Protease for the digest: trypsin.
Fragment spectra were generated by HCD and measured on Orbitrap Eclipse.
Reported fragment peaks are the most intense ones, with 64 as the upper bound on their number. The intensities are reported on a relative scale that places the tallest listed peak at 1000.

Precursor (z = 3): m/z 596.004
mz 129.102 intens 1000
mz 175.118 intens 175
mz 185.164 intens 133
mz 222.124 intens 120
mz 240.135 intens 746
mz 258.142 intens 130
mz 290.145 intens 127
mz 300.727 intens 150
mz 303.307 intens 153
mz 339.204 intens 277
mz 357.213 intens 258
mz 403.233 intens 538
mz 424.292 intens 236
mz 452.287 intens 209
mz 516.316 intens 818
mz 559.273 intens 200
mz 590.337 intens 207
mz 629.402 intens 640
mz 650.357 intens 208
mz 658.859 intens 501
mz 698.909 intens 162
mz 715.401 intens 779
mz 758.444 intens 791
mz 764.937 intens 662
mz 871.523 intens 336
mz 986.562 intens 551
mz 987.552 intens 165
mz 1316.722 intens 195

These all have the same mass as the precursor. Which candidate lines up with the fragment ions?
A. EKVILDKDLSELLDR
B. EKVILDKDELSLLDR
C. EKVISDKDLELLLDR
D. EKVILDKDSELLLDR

C.

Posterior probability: 99%
Annotation: 175.12 [y1]; 240.14 [b2-18]; 258.14 [b2]; 290.15 [y2]; 339.20 [b3-18]; 357.21 [b3]; 403.23 [y3]; 452.29 [b4-18]; 516.32 [y4]; 590.34 [p-17^3]; 629.40 [y5]; 658.86 [y11^2]; 715.40 [y12^2]; 758.44 [y6]; 764.94 [y13^2]; 871.52 [y7]; 986.56 [y8]; 1316.72 [y11]